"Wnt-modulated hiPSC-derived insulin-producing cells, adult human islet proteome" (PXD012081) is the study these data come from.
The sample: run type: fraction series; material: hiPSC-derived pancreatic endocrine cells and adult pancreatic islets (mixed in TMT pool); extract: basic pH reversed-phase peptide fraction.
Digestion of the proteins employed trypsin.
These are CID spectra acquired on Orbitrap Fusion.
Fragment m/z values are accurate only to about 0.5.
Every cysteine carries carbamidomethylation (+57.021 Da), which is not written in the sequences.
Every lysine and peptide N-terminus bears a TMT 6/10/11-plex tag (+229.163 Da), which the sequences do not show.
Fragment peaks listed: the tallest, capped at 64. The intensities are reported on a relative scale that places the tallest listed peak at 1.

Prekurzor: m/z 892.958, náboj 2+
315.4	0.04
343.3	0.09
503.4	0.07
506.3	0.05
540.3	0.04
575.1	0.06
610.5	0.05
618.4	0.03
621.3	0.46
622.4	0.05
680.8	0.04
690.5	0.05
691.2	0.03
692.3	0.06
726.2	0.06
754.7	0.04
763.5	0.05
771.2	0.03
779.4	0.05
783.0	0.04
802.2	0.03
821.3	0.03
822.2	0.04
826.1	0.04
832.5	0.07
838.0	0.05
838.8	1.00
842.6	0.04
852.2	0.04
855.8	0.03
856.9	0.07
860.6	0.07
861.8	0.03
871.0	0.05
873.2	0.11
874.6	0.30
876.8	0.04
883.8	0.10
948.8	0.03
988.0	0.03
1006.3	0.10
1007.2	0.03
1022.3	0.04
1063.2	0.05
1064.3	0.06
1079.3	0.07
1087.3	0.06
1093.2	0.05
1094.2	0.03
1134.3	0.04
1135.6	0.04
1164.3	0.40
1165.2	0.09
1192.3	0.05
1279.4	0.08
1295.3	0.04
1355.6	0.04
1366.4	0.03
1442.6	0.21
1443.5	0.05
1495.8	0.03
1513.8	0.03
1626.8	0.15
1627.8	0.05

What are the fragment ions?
{"b3": 621.3, "y11": 1164.3, "y13 or b11": 1442.6, "y8-H2O": 873.2, "parent-H2O 2+": 883.8, "y9": 1006.3, "y11 isotope": 1165.2, "b1 or y3": 343.3, "y12": 1279.4, "b8": 1079.3, "b4": 692.3, "y5-H2O": 575.1, "y7": 763.5, "b9": 1192.3, "b2": 506.3, "b3 isotope": 622.4, "b5": 779.4, "b7": 1022.3, "b10": 1355.6, "b12-H2O": 1495.8, "b12": 1513.8, "y9 isotope": 1007.2}

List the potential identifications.
#1 IYDASDQGLYSAPR | very high